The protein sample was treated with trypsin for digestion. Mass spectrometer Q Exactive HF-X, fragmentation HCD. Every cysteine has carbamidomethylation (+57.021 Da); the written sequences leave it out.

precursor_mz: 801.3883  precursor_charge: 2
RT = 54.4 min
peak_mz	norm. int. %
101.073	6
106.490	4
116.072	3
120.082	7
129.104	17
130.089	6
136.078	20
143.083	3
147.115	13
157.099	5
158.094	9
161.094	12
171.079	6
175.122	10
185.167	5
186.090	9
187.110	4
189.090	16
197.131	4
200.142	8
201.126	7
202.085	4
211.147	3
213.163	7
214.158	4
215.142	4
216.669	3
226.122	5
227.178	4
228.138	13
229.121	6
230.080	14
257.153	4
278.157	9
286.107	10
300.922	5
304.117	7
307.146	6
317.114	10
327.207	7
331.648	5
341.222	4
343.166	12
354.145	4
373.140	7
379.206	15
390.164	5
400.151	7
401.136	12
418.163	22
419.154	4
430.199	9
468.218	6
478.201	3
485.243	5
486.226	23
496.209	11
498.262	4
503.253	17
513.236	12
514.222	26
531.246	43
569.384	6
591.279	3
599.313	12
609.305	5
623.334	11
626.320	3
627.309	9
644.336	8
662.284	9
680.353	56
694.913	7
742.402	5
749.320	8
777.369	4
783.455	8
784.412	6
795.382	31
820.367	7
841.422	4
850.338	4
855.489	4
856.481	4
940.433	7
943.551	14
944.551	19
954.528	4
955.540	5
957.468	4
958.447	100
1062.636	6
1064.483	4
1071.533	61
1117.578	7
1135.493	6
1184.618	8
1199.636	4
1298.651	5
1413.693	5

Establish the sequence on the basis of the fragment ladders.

A precursor at m/z 801.3883 with charge 2+ means a neutral mass of 1600.762 Da.

In the y series, reading runs from the C-terminus and begins at water plus a proton (19.018):
y1 147.115: +128.097 = K
y2 278.157: +131.042 = M
y3 379.206: +101.049 = T
y5 623.334: +244.128 = tentatively F + P, or L/I + M, order unknown
y6 680.353: +57.019 = G
y7 795.382: +115.029 = perhaps D
y8 958.447: +163.065 = Y
y9 1071.533: +113.086 = L/I
y10 1184.618: +113.085 = L/I
y11 1298.651: +114.033 = N
y12 1413.693: +115.042 = D
Step from the final y ion to the whole peptide (MH+): 188.08 = tentatively G + M, or S + T, order unknown

b series (read from the N-terminus; start 1.007, a proton):
b2 189.090: +188.083 = tentatively S + T, order unknown
b3 304.117: +115.027 = D
b4 418.163: +114.046 = N
b5 531.246: +113.083 = L/I
b6 644.336: +113.090 = L/I

Partial sequence: [188.083 Da]DNLLY[115.029 Da]G[244.128 Da]TMK. L stands for leucine or isoleucine, which have the same mass.

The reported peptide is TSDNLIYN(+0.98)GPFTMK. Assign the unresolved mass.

Gap 188.083 -> TS (188.080)
Gap 115.029 -> N(+0.98) (115.027)
Gap 244.128 -> PF (244.121)
Whole peptide: calculated 1600.744 Da, measured 1600.762.

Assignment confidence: 99%
Peak labels: 120.082 [imm F]; 129.104 [y1-H2O]; 130.089 [y1-NH3]; 136.078 [imm Y]; 147.115 [y1]; 161.094 [a2]; 171.079 [b2-H2O]; 189.090 [b2]; 200.142 [NL-CO internal]; 202.085 [DN-CO internal]; 227.178 [LI internal]; 228.138 [NL internal]; 230.080 [DN internal]; 278.157 [y2]; 286.107 [b3-H2O]; 304.117 [b3]; 317.114 [SDN internal]; 341.222 [NLI internal]; 343.166 [DNL internal]; 379.206 [y3]; 400.151 [b4-H2O]; 401.136 [b4-NH3]; 418.163 [b4]; 430.199 [SDNL internal]; 503.253 [a5]; 513.236 [b5-H2O]; 514.222 [b5-NH3]; 531.246 [b5]; 623.334 [y5]; 626.320 [b6-H2O]; 627.309 [b6-NH3]; 644.336 [b6]; 680.353 [y6]; 777.369 [y7-H2O]; 795.382 [y7]; 940.433 [y8-H2O]; 958.447 [y8]; 1071.533 [y9]; 1184.618 [y10]; 1298.651 [y11]; 1413.693 [y12]